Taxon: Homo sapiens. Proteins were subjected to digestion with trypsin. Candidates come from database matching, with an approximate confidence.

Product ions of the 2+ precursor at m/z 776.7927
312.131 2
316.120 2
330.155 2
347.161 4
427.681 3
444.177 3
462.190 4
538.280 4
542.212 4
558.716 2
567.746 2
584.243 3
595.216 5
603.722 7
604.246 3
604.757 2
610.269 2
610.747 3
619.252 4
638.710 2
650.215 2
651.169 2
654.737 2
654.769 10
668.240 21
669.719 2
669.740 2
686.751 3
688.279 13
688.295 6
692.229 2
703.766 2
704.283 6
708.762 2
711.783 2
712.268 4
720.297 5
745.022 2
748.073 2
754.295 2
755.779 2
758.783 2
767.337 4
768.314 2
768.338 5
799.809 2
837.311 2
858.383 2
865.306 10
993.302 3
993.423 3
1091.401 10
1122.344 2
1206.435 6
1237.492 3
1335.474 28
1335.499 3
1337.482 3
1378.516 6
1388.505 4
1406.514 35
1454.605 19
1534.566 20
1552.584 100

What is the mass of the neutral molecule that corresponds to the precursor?
(m/z − 1.00728) × 2 = 1551.571 Da.

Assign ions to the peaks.
y3 at 347.161; y4 at 462.190; y6 at 688.279; y10 2+ at 669.719; b4 at 538.280; b6 at 865.306; b8 at 1091.401; b9 at 1206.435; b9 2+ at 603.722; b10 at 1335.474; b10 2+ at 668.240; b11 at 1406.514; b11 2+ at 703.766; y4-H2O at 444.177; b6-H3PO4 at 767.337; b8-H3PO4 at 993.423; b10-H3PO4 at 1237.492; b10-H3PO4 2+ at 619.252; b11-H2O at 1388.505; b11-H3PO4 2+ at 654.769; a6 at 837.311; a11 at 1378.516; precursor at 1552.584; int PEDEA at 542.212

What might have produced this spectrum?
1. LTWHS(+79.97)C(+57.02)PEDEAQ	98%

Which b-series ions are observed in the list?
b4, b6, b8, b9, b10 and b11.

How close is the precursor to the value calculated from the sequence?
With a calculated m/z of 776.7923, the error comes to +0.5 ppm.

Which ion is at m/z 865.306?
The signal at m/z 865.306 corresponds to b6, namely the first 6 residues (LTWHSC), charge 1+.

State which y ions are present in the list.
y3, y4, y6 and y10.